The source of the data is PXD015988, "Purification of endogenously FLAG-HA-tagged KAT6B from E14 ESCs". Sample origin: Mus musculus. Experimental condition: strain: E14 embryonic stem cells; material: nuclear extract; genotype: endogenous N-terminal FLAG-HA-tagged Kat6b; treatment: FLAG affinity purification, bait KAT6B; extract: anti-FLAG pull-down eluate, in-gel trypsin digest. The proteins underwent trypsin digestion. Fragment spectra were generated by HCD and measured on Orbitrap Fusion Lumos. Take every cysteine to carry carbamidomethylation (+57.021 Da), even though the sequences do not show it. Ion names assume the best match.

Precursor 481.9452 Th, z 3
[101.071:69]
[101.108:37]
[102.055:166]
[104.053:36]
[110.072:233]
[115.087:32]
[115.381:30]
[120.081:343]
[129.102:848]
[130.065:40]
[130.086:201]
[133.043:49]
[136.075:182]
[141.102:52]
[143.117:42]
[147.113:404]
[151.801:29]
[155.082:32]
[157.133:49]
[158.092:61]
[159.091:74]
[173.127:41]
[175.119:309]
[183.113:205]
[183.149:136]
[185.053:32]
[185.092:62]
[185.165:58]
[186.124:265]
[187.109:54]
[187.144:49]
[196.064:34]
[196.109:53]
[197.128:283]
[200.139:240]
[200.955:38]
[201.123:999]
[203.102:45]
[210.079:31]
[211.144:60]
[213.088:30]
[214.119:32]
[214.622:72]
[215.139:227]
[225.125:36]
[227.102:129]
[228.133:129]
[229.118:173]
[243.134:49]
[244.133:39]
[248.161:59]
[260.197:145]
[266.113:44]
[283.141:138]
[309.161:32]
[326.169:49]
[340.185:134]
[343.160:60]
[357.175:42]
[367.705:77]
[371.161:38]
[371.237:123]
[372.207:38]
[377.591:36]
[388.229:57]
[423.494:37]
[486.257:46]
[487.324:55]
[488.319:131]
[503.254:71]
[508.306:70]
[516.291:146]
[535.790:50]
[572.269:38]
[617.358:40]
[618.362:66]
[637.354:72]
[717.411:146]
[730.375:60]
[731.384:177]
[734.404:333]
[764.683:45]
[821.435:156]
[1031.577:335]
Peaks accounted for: 147.11 y1; 248.16 y2; 508.31 y4; 637.35 y5; 734.40 y6; 367.71 y6^2; 821.44 y7; 1031.58 y9; 516.29 y9^2; 228.13 b2; 129.10 y1-H2O; 130.09 y1-NH3; 200.14 a2; 340.19 internal PEL; 101.11 Imm-K; 102.06 Imm-E; 120.08 Imm-F
Likeliest peptide: INGKPISPELFTK (99%)
Modifications: none; Chemical formula: C67H110N16O19; Calculated mass: 1442.8133 Da; Precursor error: +0.3 ppm; Explained intensity: 37%; Cleavages seen: 8 of 12; Protein match: Folylpolyglutamate synthase, mitochondrial (Fpgs, P48760); Measured neutral mass: 1442.814 Da